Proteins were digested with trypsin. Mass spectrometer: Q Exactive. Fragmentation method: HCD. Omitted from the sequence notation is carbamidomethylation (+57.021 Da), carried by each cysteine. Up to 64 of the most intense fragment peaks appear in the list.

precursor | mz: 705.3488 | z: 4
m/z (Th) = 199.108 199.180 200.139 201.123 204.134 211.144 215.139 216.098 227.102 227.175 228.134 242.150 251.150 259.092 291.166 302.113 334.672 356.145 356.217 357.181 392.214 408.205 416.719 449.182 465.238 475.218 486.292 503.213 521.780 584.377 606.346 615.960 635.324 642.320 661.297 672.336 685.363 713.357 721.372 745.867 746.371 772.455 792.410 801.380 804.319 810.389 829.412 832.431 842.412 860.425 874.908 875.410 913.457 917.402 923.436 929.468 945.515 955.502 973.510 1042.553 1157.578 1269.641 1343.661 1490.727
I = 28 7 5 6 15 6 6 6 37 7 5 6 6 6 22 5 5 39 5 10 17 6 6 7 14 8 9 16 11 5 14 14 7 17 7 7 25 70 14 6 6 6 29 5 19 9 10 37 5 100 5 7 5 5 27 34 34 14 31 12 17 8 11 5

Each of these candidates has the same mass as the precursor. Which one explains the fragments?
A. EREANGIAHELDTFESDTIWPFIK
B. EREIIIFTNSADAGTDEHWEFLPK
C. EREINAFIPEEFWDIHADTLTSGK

It is C, EREINAFIPEEFWDIHADTLTSGK.

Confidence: almost certain
Fragment assignments:
199.108: int(PE-CO)
200.139: int(IN-CO)
204.134: y2
211.144: int(IP)
215.139: int(TL)
227.102: int(PE)
228.134: int(IN)
251.150: int(IH)
259.092: int(EE)
291.166: y3
302.113: int(WD)
356.145: int(PEE)
357.181: b6++
392.214: y4
449.182: int(FWD)
465.238: y9++
503.213: int(PEEF)
521.780: y10++
606.346: y6
615.960: y16+++
642.320: b5
672.336: y12++
685.363: a6
713.357: b6
721.372: y7
745.867: y13++
746.371: y13++ isotope
792.410: y8
801.380: y14-H2O++
804.319: int(PEEFWD)
810.389: y14++
832.431: a7
842.412: b7-H2O
860.425: b7
874.908: y15++
875.410: y15++ isotope
923.436: y16++
929.468: y9
945.515: a8
955.502: b8-H2O
973.510: b8
1042.553: y10
1157.578: y11
1343.661: y12
1490.727: y13